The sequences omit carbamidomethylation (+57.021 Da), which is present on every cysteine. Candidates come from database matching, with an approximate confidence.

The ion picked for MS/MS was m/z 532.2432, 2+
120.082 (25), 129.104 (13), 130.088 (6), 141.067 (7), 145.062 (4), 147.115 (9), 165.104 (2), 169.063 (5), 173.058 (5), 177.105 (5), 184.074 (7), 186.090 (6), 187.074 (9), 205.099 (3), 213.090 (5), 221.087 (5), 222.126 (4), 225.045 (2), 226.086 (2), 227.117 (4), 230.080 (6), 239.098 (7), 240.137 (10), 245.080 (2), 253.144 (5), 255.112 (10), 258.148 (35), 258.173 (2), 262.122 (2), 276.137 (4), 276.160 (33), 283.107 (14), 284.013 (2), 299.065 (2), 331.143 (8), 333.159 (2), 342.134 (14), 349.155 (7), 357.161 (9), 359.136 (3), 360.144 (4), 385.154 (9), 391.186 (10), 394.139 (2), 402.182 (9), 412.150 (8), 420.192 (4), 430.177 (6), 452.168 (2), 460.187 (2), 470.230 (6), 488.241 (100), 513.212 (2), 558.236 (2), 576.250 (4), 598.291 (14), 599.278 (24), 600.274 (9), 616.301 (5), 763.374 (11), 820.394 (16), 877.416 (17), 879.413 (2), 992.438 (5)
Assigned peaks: 147.115 = y1 +K; 276.160 = y2 +E; 391.186 = y3 +D; 488.241 = y4 +P; 616.301 = y5 +Q; 763.374 = y6 +F; 820.394 = y7 +G; 877.416 = y8 +G; 992.438 = y9 +N[Deamidated]; 187.074 = b2 +AN[Deamidated]; 576.250 = b6; 129.104 = y1-H2O; 130.088 = y1-NH3; 258.148 = y2-H2O; 470.230 = y4-H2O; 598.291 = y5-H2O; 599.278 = y5-NH3; 169.063 = b2-H2O; 226.086 = b3-H2O; 283.107 = b4-H2O; 430.177 = b5-H2O; 558.236 = b6-H2O; 145.062 = N[Deamidated]G-CO internal; 173.058 = N[Deamidated]G internal; 177.105 = GF-CO internal; 205.099 = GF internal; 213.090 = PD internal; 230.080 = N[Deamidated]GG internal; 245.080 = DE internal; 262.122 = GGF internal; 276.137 = FQ internal; 333.159 = GFQ internal; 342.134 = PDE internal; 120.082 = immonium F
Likeliest peptide: AN[Deamidated]GGFQPDEK (99%)
Modifications: deamidation on N2
Intensity explained: 73%
Bonds covered: 9 of 9
Observed mass: 1062.472 Da
Residues whose order the peaks leave open: none

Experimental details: Sample from Homo sapiens. Proteolysis: trypsin. For these spectra the fragmentation method was HCD.